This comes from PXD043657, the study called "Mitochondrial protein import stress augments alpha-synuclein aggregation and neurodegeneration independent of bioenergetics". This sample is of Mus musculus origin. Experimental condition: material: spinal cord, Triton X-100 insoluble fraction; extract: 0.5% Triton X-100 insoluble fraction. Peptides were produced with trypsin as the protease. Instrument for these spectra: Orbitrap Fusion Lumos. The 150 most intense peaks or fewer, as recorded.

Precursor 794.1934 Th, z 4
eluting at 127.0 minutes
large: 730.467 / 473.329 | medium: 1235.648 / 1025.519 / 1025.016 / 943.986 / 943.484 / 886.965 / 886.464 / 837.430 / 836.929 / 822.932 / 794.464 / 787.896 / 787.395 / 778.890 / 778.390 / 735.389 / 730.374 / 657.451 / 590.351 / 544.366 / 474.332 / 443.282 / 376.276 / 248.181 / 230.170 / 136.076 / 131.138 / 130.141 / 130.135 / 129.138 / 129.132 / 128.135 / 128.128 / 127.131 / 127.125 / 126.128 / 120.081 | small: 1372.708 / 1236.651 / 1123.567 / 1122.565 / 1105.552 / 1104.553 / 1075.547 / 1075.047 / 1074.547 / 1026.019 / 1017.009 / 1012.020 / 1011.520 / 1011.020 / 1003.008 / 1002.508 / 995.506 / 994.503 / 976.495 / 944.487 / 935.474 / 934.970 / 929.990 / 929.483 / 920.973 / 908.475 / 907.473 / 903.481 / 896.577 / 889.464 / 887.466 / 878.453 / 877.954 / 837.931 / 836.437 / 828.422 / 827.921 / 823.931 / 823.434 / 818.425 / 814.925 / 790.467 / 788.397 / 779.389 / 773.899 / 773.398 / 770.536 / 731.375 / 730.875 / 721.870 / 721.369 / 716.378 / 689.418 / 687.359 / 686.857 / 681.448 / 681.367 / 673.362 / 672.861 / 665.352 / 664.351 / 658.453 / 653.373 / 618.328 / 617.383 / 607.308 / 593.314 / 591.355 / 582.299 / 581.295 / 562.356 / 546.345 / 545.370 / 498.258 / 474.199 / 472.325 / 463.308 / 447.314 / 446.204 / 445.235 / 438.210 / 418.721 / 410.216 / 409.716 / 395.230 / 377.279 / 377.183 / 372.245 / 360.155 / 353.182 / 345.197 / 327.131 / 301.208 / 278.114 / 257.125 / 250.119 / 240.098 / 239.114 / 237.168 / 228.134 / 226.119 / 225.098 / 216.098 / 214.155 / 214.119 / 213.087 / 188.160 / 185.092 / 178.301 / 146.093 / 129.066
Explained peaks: 376.276 [y1], 473.329 [y2], 237.168 [y2++], 544.366 [y3], 657.451 [y4], 770.536 [y5], 345.197 [b1], 593.314 [b3], 664.351 [b4], 735.389 [b5], 836.437 [b6], 907.473 [b7], 994.503 [b8], 1122.565 [b9], 1235.648 [b10], 1372.708 [b11], 686.857 [b11++], 730.374 [b12++], 787.395 [b13++], 836.929 [b14++], 886.464 [b15++], 943.484 [b16++], 1025.016 [b17++], 1074.547 [b18++], 818.425 [b6-H2O], 889.464 [b7-H2O], 976.495 [b8-H2O], 1104.553 [b9-H2O], 721.369 [b12-H2O++], 778.390 [b13-H2O++], 827.921 [b14-H2O++], 877.954 [b15-NH3++], 934.970 [b16-NH3++], 214.119 [int NV], 216.098 [int SQ], 225.098 [int HS], 228.134 [int VQ], 250.119 [int NY-CO], 257.125 [int QQ], 278.114 [int NY], 377.183 [int VNY], 438.210 [int HSNV], 120.081 [imm(F)], 136.076 [imm(Y)], 230.170 [intact tag], 126.128 [tag reporter], 127.125 [tag reporter], 127.131 [tag reporter], 128.128 [tag reporter], 128.135 [tag reporter], 129.132 [tag reporter], 129.138 [tag reporter], 130.135 [tag reporter], 130.141 [tag reporter], 131.138 [tag reporter], 377.279 [y1 isotope], 474.332 [y2 isotope], 545.370 [y3 isotope], 658.453 [y4 isotope], 665.352 [b4 isotope], 687.359 [b11++ isotope], 721.870 [b12-H2O++ isotope], 730.875 [b12++ isotope], 731.375 [b12++ 2nd isotope], 778.890 [b13-H2O++ isotope], 779.389 [b13-H2O++ 2nd isotope], 787.896 [b13++ isotope], 788.397 [b13++ 2nd isotope], 828.422 [b14-H2O++ isotope], 837.430 [b14++ isotope], 837.931 [b14++ 2nd isotope], 878.453 [b15-NH3++ isotope], 886.965 [b15++ isotope], 887.466 [b15++ 2nd isotope], 908.475 [b7 isotope], 935.474 [b16-NH3++ isotope], 943.986 [b16++ isotope], 944.487 [b16++ 2nd isotope], 995.506 [b8 isotope], 1025.519 [b17++ isotope], 1026.019 [b17++ 2nd isotope], 1075.047 [b18++ isotope], 1075.547 [b18++ 2nd isotope], 1105.552 [b9-H2O isotope], 1123.567 [b9 isotope], 1236.651 [b10 isotope]
Candidates:
* (tmt)-DTFAATASQLHSNVVNYVQQILAPK(tmt) (prob. 99%)
PTMs: a TMT 6/10/11-plex tag on the N-terminus and a TMT 6/10/11-plex tag on K25
Monoisotopic mass: 3172.7286 Da
Share of listed intensity explained: 73%
Cleavages seen: 22 of 24
Measured neutral mass: 3172.744 Da